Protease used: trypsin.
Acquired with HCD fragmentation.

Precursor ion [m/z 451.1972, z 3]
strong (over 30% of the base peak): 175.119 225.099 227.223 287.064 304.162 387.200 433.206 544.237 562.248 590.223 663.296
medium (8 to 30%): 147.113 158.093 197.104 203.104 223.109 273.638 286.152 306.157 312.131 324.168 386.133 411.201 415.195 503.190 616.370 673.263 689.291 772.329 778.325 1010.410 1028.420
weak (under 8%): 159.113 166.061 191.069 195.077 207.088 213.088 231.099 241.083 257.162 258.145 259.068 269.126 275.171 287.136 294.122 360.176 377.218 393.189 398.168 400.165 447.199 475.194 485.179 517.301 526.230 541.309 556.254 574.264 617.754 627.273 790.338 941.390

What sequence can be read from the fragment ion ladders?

With a charge of 3+, the precursor at m/z 451.1972 amounts to 1350.570 Da as a neutral molecule.

For the y series, read from the C-terminus and start from water plus a proton (19.018):
y1 175.119: +156.101 = R
y2 304.162: +129.043 = E
y3 433.206: +129.044 = E
y4 562.248: +129.042 = E
y5 663.296: +101.048 = T
y6 778.325: +115.029 = D
y7 941.390: +163.065 = Y
y8 1028.420: +87.030 = S
Delta mass, final y ion to intact peptide (MH+): 323.16 = possibly H + W (order not shown)

b ladder as read from the N-terminus, with a proton (1.007) as the base:
b ion 324.168: +323.161 = unidentified residues
b ion 411.201: +87.033 = S
b ion 574.264: +163.063 = Y
b ion 689.291: +115.027 = D
b ion 790.338: +101.047 = T

That gives {323.161}SYDTEEER; these steps do not settle the rest.

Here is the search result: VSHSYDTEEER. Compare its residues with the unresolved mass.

323.161: VSH, 323.159 by calculation
Whole peptide: calculated 1350.569 Da, measured 1350.570.

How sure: almost certain, 99%
Labelled peaks: [(175.119, "y_1"), (304.162, "y_2"), (433.206, "y_3"), (562.248, "y_4"), (663.296, "y_5"), (778.325, "y_6"), (941.390, "y_7"), (1028.420, "y_8"), (324.168, "b_3"), (411.201, "b_4"), (574.264, "b_5"), (689.291, "b_6"), (790.338, "b_7"), (158.093, "y_1-NH3"), (286.152, "y_2-H2O"), (287.136, "y_2-NH3"), (415.195, "y_3-H2O"), (544.237, "y_4-H2O"), (1010.410, "y_8-H2O"), (617.754, "y_10-H2O++"), (306.157, "b_3-H2O"), (393.189, "b_4-H2O"), (556.254, "b_5-H2O"), (772.329, "b_7-H2O"), (159.113, "a_2"), (197.104, "internal-SH-CO"), (203.104, "internal-TE-CO"), (207.088, "internal-SH-H2O"), (213.088, "internal-TE-H2O"), (225.099, "internal-SH"), (231.099, "internal-TE"), (294.122, "internal-SHS-H2O"), (312.131, "internal-SHS"), (475.194, "internal-SHSY"), (503.190, "internal-HSYD")]